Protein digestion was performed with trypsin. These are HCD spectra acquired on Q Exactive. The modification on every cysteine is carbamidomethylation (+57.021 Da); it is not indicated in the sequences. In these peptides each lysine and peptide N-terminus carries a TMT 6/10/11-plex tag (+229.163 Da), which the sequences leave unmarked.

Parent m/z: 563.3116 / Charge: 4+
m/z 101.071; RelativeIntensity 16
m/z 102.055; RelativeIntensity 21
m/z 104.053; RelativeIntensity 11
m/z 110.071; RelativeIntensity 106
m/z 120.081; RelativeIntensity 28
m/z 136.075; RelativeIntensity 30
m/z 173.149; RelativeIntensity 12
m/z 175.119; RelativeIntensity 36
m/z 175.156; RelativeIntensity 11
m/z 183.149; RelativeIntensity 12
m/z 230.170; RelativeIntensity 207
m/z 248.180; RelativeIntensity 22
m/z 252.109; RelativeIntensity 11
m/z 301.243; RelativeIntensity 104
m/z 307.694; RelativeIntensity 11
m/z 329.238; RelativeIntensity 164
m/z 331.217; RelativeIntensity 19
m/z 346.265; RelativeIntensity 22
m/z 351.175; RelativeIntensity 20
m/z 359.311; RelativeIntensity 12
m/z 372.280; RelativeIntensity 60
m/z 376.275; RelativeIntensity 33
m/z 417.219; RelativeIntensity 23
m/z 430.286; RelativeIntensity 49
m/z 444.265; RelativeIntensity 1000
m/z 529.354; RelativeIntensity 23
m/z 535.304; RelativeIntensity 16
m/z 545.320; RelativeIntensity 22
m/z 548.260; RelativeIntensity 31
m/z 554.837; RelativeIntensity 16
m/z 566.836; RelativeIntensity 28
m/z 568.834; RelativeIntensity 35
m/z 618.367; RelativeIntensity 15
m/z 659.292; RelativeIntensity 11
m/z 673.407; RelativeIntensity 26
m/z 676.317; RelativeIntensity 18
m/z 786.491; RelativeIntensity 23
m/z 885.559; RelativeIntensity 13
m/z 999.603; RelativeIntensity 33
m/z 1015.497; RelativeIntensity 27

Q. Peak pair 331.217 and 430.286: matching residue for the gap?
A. With a residue mass of 99.068, valine (V) matches the gap of 99.069.

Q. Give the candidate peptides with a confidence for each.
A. TVVSGLVNHVPLEQMQNR
Estimated confidence: very high

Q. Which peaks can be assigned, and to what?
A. tag ion (230.17) | imm H (110.07) | b2 (430.29) | y1 (175.12) | b9^2+ (568.83) | b8 (999.60) | y4 (548.26) | y8 (1015.50) | b5 (673.41) | b3 (529.35) | y3 (417.22) | b6 (786.49) | imm E (102.06) | internal-VNH (351.18) | b1 (331.22) | y5 (676.32) | imm Q (101.07) | b10^2+ (618.37) | b7 (885.56) | y5-17 (659.29) | imm M (104.05)

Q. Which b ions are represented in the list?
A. b1, b2, b3, b5, b6, b7, b8, b9 and b10.